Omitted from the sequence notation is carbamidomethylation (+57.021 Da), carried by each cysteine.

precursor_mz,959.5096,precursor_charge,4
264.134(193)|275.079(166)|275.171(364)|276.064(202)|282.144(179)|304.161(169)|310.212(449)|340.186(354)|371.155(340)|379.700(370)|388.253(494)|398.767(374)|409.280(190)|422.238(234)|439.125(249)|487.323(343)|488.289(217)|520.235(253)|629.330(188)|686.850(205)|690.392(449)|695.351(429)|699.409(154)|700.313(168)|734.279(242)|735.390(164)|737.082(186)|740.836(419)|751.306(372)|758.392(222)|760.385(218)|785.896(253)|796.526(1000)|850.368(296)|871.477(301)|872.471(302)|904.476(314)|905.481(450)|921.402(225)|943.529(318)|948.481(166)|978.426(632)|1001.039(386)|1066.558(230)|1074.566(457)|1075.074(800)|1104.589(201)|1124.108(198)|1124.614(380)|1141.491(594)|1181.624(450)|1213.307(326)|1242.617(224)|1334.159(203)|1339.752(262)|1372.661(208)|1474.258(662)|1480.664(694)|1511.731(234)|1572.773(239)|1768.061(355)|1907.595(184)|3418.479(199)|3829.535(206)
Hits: {"QAPQTIHLPTGDTLDVFDAAERYQQSGVPLVVLAGK": "fairly high, 90%"}
Chemical formula: C171H272N46O54; Theoretical neutral mass: 3833.9952 Da; Cleavages seen: 9 of 35; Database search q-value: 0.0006; Source protein: Cytoplasmic aconitate hydratase (ACO1, A0A671UBX0); Residues: 757-792; Organism: Sparus aurata
Peaks accounted for: y8 796.526, y20++ isotope 1075.074, y4 388.253, y20++ 1074.566, y22++ 1181.624, int VPL 310.212, int PQTIHL 690.392, y19++ 1001.039, y21++ isotope 1124.614, y8++ 398.767, b7-H2O++ 379.700, y3 275.171, y5 487.323, int PTGD 371.155, y18++ 943.529, b8-H2O 871.477, b15-H2O++ 785.896, b28-NH3++ 1511.731, b12-NH3 1242.617, b7-H2O 758.392, y21++ 1124.108, int VPLV 409.280

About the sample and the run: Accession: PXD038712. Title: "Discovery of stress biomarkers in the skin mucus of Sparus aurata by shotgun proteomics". Biological source: Sparus aurata. Skin mucus diluted, solubilised with DTT/EDTA buffer, cleaned up with a 2D clean-up kit, SP3 preparation, trypsin/LysC digestion; nanoLC C18 (50 cm) on Q Exactive, positive DDA top-10 HCD. Conditions of this sample: material: skin mucus; treatment: hypoxia. Proteins were cut into peptides with trypsin. The experiment used Q Exactive as its mass spectrometer.